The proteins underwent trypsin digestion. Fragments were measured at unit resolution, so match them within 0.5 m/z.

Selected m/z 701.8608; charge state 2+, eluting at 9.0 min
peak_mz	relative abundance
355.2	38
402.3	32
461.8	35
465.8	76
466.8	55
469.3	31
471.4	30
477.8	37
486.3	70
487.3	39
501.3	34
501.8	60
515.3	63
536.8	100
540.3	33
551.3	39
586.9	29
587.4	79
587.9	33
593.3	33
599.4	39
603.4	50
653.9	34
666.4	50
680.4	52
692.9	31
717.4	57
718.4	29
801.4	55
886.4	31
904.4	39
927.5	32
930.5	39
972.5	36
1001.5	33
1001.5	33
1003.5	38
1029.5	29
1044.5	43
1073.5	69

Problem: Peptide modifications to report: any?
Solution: No modification to report.

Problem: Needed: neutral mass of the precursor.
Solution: Computed: 1401.707 Da. Method: (m/z − 1.00728) × 2.

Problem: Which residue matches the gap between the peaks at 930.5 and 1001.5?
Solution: The two peaks differ by 71.0; this matches alanine (A), residue mass 71.0.

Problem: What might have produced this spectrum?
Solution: {"TEVRAEDEAALAK": 0.99}

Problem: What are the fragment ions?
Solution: 402.3 = y4+ | 717.4 = y7+ +DEA | 1073.5 = y10+ +RAE | 586.9 = y11++ +V | 486.3 = b4+ | 801.4 = b7+ +AED | 930.5 = b8+ +E | 1001.5 = b9+ +A | 469.3 = b4-NH3+ | 540.3 = b5-NH3+ | 692.9 = prec-H2O++ | 718.4 = y7+ M+1

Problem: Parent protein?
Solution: Large ribosomal subunit protein eL8A (RPL8A, P17076), residues 201 to 213 (not unique: other genes encoding it, 1).